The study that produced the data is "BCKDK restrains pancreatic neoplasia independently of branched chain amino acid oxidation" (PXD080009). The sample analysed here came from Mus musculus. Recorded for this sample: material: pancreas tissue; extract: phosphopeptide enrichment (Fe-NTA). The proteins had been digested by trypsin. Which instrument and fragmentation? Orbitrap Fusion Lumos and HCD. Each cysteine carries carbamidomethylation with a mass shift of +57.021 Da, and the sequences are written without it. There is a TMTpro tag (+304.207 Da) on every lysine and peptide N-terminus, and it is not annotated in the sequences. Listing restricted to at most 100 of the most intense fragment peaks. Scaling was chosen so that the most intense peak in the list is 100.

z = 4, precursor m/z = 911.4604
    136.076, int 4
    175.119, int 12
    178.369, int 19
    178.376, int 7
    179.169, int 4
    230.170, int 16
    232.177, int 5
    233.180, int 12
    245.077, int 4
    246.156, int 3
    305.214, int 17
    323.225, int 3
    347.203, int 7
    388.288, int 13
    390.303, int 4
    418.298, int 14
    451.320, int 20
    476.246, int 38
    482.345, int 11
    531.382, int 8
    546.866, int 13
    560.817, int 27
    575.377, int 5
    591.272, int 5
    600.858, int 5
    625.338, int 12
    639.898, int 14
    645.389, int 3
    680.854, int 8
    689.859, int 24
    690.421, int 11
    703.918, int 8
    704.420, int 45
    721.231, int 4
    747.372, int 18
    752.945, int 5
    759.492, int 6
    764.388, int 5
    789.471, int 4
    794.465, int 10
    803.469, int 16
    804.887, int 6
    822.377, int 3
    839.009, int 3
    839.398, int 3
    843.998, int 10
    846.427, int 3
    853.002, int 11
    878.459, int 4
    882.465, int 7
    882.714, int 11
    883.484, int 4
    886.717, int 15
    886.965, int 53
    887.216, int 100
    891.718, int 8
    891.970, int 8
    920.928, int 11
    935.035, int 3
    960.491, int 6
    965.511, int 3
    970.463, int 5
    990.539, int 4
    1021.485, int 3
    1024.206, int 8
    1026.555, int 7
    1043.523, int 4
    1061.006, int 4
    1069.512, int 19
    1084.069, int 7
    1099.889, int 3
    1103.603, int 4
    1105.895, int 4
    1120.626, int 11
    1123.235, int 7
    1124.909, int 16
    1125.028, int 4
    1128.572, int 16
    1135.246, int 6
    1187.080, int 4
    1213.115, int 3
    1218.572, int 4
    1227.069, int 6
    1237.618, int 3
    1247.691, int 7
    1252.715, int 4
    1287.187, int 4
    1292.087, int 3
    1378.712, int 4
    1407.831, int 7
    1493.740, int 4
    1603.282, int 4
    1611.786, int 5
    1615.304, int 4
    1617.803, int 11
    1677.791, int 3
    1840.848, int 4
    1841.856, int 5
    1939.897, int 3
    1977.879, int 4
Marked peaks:
136.076  imm(Y)
175.119  y1
245.077  int(DE)
246.156  y2
305.214  intact tag
347.203  y3
390.303  a1
418.298  b1
476.246  y4
482.345  b3^2
531.382  b2
546.866  b4^2
560.817  y7^2
575.377  b5^2
591.272  y5
625.338  y8^2
639.898  b6^2
645.389  int(PKD)
680.854  y9-H2O^2
689.859  y9^2
704.420  b7^2
747.372  y10^2
752.945  b8^2
794.465  b9-H2O^2
803.469  b9^2
804.887  y11^2
839.398  y12-H3PO4^2
843.998  b10-H2O^2
853.002  b10^2
886.965  precursor-H3PO4^4
887.216  precursor-H3PO4^4 iso1
920.928  y13-H3PO4^2
970.463  y14-H3PO4^2
1026.555  b13-H3PO4^2
1069.512  y16-H3PO4^2
1084.069  b14-H3PO4^2
1103.603  y7-NH3
1120.626  y7
1213.115  b16-H3PO4^2
1227.069  y19-H3PO4^2
1378.712  y9
1407.831  b7
1493.740  y10
1677.791  y12-H3PO4
1840.848  y13-H3PO4
1841.856  y13-H3PO4 iso1
Interpretation: LLKEGEEPTVYS[+79.9663]DDEEPKDETAR
How sure: 99%
Modifications: phosphorylation on S12
Formula: C136[13C]21H252N31[15N]6O58P
Monoisotopic mass: 3641.8171 Da
Mass error: -1.3 ppm
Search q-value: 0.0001
Observed mass: 3641.812 Da
Stretches of unproven order: Y11-S12, P17-K18